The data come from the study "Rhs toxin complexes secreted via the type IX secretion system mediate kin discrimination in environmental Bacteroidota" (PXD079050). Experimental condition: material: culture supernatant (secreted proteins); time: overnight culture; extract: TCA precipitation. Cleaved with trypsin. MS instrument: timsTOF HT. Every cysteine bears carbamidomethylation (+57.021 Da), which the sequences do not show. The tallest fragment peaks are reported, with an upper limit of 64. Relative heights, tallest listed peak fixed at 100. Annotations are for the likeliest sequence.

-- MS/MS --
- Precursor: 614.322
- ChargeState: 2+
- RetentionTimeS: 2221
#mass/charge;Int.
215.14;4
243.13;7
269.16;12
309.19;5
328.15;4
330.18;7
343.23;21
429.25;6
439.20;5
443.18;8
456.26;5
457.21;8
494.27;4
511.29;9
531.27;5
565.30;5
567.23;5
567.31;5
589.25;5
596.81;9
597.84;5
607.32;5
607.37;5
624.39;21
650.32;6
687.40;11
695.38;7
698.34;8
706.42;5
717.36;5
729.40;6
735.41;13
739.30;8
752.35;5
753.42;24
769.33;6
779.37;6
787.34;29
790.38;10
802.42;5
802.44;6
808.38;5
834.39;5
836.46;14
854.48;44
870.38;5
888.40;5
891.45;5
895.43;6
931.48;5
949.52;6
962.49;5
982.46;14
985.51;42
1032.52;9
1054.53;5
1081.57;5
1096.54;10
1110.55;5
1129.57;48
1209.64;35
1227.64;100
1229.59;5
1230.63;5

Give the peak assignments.
a2: 215.14
b2: 243.13
y2: 269.16
b4-18: 457.21
y4-17: 494.27
y4: 511.29
y5-17: 607.37
y5: 624.39
b6: 717.36
y6-18: 735.41
y6: 753.42
y7-18: 836.46
y7: 854.48
y8: 985.51
y9-17: 1081.57
b9: 1096.54
precursor: 1227.64

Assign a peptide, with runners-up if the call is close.
- ELMTEIKNHL - almost certain

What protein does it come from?
Hydroxymethylbilane synthase (D1631_02525, A0A3M7TDD4), residues 293 to 302 (other genes whose proteins hold it: 1).